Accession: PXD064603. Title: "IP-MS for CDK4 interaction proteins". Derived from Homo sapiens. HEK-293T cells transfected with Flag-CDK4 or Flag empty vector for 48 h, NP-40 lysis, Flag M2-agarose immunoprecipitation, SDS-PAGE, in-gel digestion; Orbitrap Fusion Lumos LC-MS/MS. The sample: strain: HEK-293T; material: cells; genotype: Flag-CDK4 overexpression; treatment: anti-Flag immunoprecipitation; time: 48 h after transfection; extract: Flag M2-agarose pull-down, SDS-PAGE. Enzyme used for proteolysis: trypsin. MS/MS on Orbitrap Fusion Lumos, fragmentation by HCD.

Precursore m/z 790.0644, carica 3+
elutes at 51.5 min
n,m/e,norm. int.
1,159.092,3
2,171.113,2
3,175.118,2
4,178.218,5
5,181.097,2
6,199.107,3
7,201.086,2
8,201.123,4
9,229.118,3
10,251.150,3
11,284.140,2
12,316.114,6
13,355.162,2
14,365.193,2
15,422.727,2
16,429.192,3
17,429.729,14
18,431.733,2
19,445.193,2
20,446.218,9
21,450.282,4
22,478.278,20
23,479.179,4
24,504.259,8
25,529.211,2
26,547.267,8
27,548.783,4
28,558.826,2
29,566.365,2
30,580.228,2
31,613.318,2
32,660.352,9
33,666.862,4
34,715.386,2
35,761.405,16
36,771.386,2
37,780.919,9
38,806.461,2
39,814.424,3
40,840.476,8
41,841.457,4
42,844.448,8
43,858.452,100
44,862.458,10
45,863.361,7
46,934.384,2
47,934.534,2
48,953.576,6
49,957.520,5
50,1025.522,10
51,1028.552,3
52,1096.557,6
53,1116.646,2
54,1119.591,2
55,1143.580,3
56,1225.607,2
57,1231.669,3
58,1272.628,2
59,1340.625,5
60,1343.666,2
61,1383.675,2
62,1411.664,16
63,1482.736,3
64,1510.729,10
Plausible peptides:
1. HLGGIPWTYAEDAVPTLTPC(pam)R (75%)
2. other (25%)
What each peak is: 159.09 (W immonium), 171.11 (int(LG)), 175.12 (y1), 181.10 (int(PT-H2O)), 199.11 (int(PT)), 201.09 (int(AE)), 251.15 (b2), 284.14 (int(PW)), 316.11 (int(AED)), 365.19 (b4), 422.73 (b8-H2O^2), 429.19 (y3-NH3), 429.73 (y7^2), 431.73 (b8^2), 446.22 (y3), 450.28 (a5), 478.28 (b5), 479.18 (int(YAED)), 504.26 (b9-H2O^2), 547.27 (y4), 548.78 (b10^2), 660.35 (y5), 761.41 (b7), 844.45 (b8-H2O), 858.45 (y7), 862.46 (b8), 957.52 (y8), 1025.52 (b9), 1028.55 (y9), 1096.56 (b10), 1143.58 (y10), 1225.61 (b11), 1272.63 (y11), 1340.63 (b12), 1343.67 (y12), 1383.68 (a13), 1411.66 (b13), 1482.74 (a14), 1510.73 (b14)